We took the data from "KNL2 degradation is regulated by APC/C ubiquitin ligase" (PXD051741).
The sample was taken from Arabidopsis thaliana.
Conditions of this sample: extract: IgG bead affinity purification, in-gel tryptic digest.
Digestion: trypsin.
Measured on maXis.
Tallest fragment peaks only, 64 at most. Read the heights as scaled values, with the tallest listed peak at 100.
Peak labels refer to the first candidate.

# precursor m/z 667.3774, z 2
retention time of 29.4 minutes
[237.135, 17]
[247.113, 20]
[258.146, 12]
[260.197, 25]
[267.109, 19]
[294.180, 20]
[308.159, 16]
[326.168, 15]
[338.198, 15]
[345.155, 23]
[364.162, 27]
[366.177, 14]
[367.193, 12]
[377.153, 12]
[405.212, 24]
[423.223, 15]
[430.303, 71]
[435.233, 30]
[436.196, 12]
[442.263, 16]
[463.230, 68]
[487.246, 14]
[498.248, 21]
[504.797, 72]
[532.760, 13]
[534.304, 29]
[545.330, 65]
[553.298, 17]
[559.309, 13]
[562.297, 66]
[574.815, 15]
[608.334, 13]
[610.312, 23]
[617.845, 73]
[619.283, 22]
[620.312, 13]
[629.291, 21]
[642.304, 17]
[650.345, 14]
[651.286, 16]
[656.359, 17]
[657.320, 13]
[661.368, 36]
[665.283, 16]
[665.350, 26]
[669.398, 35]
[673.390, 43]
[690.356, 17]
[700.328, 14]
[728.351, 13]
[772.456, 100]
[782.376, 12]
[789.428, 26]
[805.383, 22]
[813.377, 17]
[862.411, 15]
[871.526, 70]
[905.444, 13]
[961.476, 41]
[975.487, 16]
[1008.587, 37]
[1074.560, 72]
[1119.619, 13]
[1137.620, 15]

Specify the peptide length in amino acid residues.
Residues: 12.

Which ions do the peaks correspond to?
internal-HV 237.135; y2 260.197; internal-EH 267.109; b3-18 308.159; b3 326.168; internal-PEH 364.162; internal-EHV 366.177; y4 430.303; a4 435.233; b4 463.230; y9^2 504.797; a5 534.304; y5 545.330; b5 562.297; y11^2 617.845; y6-17 656.359; b6 661.368; y6 673.390; internal-PEHVVQ 690.356; y7 772.456; b7 789.428; y8 871.526; b9 961.476; y9 1008.587; b10 1074.560; y10-18 1119.619; y10 1137.620

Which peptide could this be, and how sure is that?
VPEHVVQN(+0.98)GIIK (high, 99%)

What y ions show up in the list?
y2, y4, y5, y6, y7, y8, y9, y10 and y11.

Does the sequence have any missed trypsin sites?
Count: 0.

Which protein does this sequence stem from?
Ubiquitin carboxyl-terminal hydrolase 24 (UBP24, Q9FPS3), residues 104 to 115 (other genes whose proteins hold it: 2).